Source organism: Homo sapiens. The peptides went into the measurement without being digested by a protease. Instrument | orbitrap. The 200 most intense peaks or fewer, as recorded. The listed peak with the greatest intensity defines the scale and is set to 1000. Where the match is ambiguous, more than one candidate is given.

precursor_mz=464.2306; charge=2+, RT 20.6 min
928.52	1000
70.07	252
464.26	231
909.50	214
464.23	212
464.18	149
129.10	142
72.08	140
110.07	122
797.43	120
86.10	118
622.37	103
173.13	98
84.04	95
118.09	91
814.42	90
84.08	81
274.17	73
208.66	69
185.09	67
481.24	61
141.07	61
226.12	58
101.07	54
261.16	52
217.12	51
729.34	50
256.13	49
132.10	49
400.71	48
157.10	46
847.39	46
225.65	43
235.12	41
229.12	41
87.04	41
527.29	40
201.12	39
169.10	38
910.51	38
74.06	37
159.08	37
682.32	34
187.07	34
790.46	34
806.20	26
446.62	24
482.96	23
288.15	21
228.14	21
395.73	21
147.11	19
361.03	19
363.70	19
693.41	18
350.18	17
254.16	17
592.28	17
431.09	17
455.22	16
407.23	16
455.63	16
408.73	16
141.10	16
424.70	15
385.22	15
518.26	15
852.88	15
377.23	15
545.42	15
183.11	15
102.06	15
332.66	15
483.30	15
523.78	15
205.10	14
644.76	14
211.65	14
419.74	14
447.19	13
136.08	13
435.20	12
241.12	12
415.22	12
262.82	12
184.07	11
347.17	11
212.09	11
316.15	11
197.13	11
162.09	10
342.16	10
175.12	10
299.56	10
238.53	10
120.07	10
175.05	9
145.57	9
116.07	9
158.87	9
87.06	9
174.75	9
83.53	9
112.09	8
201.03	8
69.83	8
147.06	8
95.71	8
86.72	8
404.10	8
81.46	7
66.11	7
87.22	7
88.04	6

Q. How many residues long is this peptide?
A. Residue count: 9.

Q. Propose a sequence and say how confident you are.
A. SPAPQSNQV (98%)

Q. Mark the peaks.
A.
70.07: Imm-P
464.23: parent(2+)
72.08: Imm-V
84.04: Imm-Q-NH3
118.09: y1
185.09: b2
481.24: b5
101.07: Imm-Q
256.13: b3
157.10: a2
229.12: y2-NH3
682.32: b7
228.14: a3
455.22: parent-H2O(2+)
87.06: Imm-N

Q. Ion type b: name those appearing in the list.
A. b2, b3, b5 and b7.

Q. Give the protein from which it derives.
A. Mediator of RNA polymerase II transcription subunit 23 (MED23, Q9ULK4), residues 1352 to 1360.

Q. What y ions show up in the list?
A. y1.

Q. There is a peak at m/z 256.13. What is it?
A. m/z 256.13 is labelled b3, which refers to the first 3 residues (SPA), charge 1+.